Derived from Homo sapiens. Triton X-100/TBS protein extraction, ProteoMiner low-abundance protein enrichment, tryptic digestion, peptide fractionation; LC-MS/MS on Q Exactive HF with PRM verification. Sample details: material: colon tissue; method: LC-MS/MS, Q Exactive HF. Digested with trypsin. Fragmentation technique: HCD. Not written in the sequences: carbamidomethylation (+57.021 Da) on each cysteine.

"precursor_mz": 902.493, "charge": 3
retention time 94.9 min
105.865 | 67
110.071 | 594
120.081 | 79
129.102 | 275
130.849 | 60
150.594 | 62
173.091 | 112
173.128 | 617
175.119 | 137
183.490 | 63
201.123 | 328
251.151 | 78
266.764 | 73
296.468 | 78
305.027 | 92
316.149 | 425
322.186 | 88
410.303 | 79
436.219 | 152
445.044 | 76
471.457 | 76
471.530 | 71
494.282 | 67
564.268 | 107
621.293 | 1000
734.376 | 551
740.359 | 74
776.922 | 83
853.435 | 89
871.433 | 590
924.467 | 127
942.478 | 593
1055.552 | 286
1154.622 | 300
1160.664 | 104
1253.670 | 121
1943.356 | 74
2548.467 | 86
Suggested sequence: TVDLSSHLAKVTAEVVLAHLGGGSTSR
Match probability: 0.99
Close rivals: -
Molecular formula: C116H197N35O39
Matched intensity: 79%
Protein: Dolichyl-diphosphooligosaccharide--protein glycosyltransferase subunit 1 (RPN1, P04843)
Position in protein: 39-65
Taxon: Homo sapiens
Precursor neutral mass: 2704.457 Da
Residues whose order the peaks leave open: T1-V2, L4-H7, K10-V15, G22-S26
Annotated peaks: 110.071 immonium H; 173.091 internal TA; 173.128 a2; 175.119 y1; 201.123 b2; 251.151 internal HL; 316.149 b3; 322.186 internal HLA; 436.219 y9^2; 564.268 y6; 621.293 y7; 734.376 y8; 740.359 b7; 853.435 b8; 871.433 y9; 924.467 b9; 942.478 y10; 1055.552 y11; 1154.622 y12